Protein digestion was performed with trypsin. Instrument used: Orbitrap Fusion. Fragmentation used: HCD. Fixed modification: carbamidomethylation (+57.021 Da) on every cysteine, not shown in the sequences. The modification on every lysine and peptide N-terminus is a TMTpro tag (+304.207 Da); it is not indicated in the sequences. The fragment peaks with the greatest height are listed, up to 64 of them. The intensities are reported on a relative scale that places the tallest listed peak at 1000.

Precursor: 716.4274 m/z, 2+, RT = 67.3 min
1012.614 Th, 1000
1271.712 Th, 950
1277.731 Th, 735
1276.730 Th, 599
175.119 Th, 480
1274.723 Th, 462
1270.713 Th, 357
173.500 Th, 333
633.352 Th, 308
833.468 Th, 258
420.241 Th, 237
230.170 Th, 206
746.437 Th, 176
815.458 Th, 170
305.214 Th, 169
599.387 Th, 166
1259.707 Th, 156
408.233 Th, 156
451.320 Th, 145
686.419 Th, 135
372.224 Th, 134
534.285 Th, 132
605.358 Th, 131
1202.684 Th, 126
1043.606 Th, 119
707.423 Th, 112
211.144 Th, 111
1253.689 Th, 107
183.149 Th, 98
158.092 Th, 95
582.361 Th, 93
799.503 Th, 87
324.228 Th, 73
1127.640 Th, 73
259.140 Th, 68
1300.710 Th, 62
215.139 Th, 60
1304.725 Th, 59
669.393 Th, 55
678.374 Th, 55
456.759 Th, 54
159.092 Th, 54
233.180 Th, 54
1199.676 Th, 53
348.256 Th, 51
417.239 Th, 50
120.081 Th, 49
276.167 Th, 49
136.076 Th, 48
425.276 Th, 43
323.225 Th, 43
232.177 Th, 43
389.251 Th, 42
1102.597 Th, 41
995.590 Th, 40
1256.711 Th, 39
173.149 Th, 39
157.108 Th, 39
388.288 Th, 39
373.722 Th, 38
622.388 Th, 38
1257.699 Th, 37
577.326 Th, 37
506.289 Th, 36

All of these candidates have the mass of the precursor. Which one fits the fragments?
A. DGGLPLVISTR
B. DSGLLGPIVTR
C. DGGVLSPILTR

Option: C; peptide: DGGVLSPILTR.

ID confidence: high
What each peak is:
175.119 → y1
276.167 → y2
389.251 → y3
599.387 → y5
686.419 → y6
799.503 → y7
1012.614 → y10
420.241 → b1
534.285 → b3
633.352 → b4
746.437 → b5
833.468 → b6
1043.606 → b8
157.108 → y1-H2O
158.092 → y1-NH3
259.140 → y2-NH3
372.224 → y3-NH3
582.361 → y5-NH3
669.393 → y6-NH3
995.590 → y10-NH3
815.458 → b6-H2O
506.289 → a3
605.358 → a4
707.423 → precursor-H2O++
324.228 → internal-PIL
425.276 → internal-PILT
305.214 → tag ion